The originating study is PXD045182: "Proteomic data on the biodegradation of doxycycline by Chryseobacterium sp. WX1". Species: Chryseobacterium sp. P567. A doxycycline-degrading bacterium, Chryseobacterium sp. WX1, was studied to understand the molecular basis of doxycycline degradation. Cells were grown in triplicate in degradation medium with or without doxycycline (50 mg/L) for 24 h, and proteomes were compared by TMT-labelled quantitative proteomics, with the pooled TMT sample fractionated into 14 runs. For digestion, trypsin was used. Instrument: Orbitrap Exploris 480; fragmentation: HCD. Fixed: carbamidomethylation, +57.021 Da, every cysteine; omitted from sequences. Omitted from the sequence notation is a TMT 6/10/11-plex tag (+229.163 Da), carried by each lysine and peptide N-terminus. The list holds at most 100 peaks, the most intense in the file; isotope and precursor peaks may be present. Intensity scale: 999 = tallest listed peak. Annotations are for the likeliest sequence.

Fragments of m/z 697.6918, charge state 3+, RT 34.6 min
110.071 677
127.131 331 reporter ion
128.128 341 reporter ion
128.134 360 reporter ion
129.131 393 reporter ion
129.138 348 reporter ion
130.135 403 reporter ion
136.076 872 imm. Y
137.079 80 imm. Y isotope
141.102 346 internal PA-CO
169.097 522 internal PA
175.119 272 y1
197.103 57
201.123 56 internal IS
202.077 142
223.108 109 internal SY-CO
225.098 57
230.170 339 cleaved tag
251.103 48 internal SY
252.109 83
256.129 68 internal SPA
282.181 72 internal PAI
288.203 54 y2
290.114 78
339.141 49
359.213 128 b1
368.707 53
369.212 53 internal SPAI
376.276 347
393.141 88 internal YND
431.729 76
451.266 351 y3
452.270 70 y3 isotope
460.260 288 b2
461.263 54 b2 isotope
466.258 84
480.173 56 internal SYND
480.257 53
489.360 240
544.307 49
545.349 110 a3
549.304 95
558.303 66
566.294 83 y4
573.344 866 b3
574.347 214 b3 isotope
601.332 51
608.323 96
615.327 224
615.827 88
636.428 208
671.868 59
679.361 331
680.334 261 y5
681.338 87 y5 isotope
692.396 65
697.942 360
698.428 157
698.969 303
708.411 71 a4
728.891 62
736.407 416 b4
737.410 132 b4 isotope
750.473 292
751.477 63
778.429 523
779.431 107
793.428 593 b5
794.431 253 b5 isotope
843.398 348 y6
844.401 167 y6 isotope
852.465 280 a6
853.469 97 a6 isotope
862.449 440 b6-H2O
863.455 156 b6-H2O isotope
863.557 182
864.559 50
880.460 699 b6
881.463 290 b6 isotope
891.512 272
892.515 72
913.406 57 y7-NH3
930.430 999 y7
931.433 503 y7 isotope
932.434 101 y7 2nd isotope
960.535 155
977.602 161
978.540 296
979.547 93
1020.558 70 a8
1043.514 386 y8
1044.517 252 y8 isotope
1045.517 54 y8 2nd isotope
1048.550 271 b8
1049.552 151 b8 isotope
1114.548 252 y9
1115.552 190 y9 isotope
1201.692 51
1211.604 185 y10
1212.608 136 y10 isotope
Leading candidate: ETLYGSPAISYNDYLR (65%); or ETIYGSPAISYNDYLR (35%)
These differ only by I and L, which have the same mass.